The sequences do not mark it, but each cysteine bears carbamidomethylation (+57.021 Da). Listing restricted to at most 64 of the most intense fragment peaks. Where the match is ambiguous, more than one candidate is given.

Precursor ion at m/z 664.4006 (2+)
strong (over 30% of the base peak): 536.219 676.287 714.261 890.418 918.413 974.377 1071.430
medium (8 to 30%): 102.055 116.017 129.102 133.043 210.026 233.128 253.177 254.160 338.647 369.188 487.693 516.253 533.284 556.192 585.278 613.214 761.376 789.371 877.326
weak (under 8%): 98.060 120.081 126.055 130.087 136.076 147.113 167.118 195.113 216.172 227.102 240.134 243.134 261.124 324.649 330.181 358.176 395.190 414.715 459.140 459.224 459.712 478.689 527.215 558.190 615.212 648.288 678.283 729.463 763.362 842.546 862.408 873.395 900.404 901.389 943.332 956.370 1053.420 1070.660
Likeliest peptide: EKEVLLQSLIR, possible; or KEEVLLQSLIR, unlikely
Neutral mass: 1326.787 Da
Peak identities for the first candidate: [(102.055, "a1"), (240.134, "b2-H2O"), (729.463, "y6"), (842.546, "y7"), (1070.660, "y9")]

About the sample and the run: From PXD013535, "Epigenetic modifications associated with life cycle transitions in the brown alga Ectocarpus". Sample: Ectocarpus siliculosus. Conditions of this sample: strain: Ec32; material: histones from isolated nuclei; extract: acid-extracted histones, SDS-PAGE gel band, protease digest. Digestion was done with trypsin. Instrument = Q Exactive HF-X; fragmentation = HCD.